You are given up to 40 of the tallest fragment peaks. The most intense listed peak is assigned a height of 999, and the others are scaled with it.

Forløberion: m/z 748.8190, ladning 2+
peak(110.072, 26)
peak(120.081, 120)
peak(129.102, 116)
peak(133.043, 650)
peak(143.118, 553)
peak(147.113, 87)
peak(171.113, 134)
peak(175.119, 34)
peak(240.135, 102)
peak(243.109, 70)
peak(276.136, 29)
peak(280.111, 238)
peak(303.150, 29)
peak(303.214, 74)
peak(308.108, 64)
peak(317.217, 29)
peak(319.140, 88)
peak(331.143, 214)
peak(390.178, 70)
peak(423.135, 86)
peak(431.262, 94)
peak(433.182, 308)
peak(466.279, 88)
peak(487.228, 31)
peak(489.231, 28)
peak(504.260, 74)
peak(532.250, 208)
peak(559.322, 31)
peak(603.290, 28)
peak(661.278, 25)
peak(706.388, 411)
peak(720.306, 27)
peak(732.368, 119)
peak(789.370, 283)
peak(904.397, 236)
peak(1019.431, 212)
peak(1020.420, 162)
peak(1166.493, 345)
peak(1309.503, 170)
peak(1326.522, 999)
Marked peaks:
* 1326.522 = y9
* 133.043 = C(cam) immonium
* 143.118 = a2
* 1166.493 = y8
* 789.370 = y5
* 280.111 = internal C[Carbamidomethyl]F-CO
* 904.397 = y6
* 331.143 = b3
* 1019.431 = y7
* 1309.503 = y9-NH3
* 171.113 = b2
* 120.081 = F immonium
* 129.102 = y1-H2O
* 466.279 = y3
* 147.113 = y1
* 423.135 = internal C[Carbamidomethyl]FD
* 303.214 = y2
* 308.108 = internal C[Carbamidomethyl]F
* 303.150 = a3
* 720.306 = y10^2
Match: GIC[Carbamidomethyl]FDDC[Carbamidomethyl]YYRK (prob. 0.99)
PTMs: carbamidomethylation on C3 and carbamidomethylation on C7
Elemental formula: C65H93N17O20S2
Calculated mass: 1495.6224 Da
Intensity explained: 71%
Organism: Nematostella vectensis
Order not fixed by the main ion series: C7-Y8

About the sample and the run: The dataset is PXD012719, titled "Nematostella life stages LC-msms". Source organism: Nematostella vectensis. enzyme=trypsin. The spectra were recorded on Q Exactive. Fragment m/z values are singly charged equivalents where a charge could be assigned, and as recorded otherwise.